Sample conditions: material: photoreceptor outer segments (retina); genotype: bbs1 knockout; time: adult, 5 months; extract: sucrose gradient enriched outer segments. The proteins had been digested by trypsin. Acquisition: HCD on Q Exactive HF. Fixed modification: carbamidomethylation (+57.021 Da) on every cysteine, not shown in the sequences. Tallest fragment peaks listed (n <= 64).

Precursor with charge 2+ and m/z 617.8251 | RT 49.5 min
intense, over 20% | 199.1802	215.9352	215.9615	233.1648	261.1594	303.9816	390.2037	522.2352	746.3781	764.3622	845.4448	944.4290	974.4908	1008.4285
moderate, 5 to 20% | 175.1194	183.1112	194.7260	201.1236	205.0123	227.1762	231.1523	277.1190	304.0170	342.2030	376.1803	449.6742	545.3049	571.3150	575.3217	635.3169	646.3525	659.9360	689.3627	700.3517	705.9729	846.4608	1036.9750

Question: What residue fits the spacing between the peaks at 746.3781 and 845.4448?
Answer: Between the peaks lies a gap of 99.0667, matching valine (V), for which the residue mass is 99.0684.

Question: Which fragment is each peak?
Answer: 746.3781 -> y8, 233.1648 -> a2, 261.1594 -> b2, 974.4908 -> y10, 845.4448 -> y9, 390.2037 -> b3, 545.3049 -> y5, 175.1194 -> y1, 689.3627 -> y7

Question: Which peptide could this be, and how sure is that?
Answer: LFEVGGSPATTR
Posterior probability: 0.99
Alternatives: none

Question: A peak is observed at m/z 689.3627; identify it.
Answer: m/z 689.3627 corresponds to y7, i.e. the last 7 residues (GSPATTR), charge 1+.

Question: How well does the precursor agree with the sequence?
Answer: From the calculated m/z, 617.8250, an error of +0.2 ppm follows.

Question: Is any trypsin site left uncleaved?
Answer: Missed cleavages: none.